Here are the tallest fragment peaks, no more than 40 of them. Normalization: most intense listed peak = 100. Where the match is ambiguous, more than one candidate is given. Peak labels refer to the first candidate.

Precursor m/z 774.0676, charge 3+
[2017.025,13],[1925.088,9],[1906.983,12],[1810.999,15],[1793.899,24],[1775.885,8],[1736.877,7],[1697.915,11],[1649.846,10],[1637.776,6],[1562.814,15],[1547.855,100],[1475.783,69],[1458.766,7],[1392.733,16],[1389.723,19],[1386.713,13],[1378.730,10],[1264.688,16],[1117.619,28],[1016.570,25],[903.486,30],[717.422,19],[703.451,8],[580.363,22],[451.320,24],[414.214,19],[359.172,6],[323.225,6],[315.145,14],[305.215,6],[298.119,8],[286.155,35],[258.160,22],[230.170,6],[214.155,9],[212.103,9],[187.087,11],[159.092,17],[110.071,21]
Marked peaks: {"451.320": "y1", "580.363": "y2", "717.422": "y3", "903.486": "y5", "1016.570": "y6", "1117.619": "y7", "1264.688": "y8", "1378.730": "y9", "1475.783": "y10", "1562.814": "y11", "1649.846": "y12", "1736.877": "y13", "1793.899": "y14", "1906.983": "y15", "286.155": "b2", "414.214": "b3", "1458.766": "y10-NH3", "1775.885": "y14-H2O", "2017.025": "y16-H2O", "258.160": "a2", "212.103": "int. PN", "315.145": "int. WQ", "359.172": "int. PNF", "110.071": "immonium H", "159.092": "immonium W", "305.215": "intact tag"}
First choice: VWQLGSSSPNFTLEGHEK[+304.2071], near certain
Modifications: a TMTpro tag on K18; Theoretical neutral mass: 2319.1820 Da; Cleavages seen: 15 of 17; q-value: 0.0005; Source protein: Coatomer subunit beta' (Copb2, O35142); Position in protein: 169-186; Measured neutral mass: 2319.181 Da; Order not shown by the fragments: V1-W2, E14-G15

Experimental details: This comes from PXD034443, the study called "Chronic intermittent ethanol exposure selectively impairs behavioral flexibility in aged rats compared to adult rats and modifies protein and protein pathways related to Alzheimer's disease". In terms of species, the sample is from Rattus norvegicus. The sample: material: hippocampus; time: young adult (8 weeks old at start); tmt mix: ethanol gavage and water gavage rats; fraction: 1. Digestion was done with trypsin. Spectra from Q Exactive HF.